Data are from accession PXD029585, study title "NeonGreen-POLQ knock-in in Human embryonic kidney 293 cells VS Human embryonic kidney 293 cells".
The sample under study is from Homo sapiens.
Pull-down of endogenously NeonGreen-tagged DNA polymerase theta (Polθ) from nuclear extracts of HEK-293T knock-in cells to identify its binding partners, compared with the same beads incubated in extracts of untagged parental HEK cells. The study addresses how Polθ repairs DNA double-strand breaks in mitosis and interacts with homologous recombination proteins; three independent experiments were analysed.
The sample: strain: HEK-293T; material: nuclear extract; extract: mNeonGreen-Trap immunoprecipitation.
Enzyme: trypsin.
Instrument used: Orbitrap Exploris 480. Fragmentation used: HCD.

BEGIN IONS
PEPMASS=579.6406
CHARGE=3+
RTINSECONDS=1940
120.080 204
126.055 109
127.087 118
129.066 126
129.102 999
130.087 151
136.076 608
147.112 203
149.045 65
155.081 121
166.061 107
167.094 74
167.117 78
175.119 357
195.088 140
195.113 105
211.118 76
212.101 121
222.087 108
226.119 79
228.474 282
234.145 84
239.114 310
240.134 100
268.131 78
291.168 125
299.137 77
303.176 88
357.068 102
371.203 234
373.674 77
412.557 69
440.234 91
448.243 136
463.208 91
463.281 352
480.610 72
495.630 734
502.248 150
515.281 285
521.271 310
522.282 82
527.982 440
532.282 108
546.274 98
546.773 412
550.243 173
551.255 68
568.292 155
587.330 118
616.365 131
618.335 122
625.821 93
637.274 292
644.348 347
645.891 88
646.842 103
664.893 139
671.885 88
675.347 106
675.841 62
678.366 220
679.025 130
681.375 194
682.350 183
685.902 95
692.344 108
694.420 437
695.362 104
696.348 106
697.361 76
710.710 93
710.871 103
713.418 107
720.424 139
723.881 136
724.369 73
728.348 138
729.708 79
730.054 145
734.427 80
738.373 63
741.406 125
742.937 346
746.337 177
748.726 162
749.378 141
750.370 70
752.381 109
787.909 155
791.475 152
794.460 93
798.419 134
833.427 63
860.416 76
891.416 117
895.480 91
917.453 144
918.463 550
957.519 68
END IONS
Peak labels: y1 +R (175.119); y2 +Q (303.176); y3 +H (440.234); y4 +Q (568.292); y5 +I (681.375); y6 +L (794.460); y7 +Y (957.519); y8-NH3++ (521.271); F immonium (120.080); Y immonium (136.076)
Rank 1: KTFSQSTYLIQHQR [probable]
Modified residues: none | Elemental formula: C77H121N23O23 | Monoisotopic mass: 1735.9006 Da | Error: -0.3 ppm | Matched intensity: 13% | From protein: Zinc finger protein 184 (ZNF184, Q99676) | Residues: 705-718 | Taxon: Homo sapiens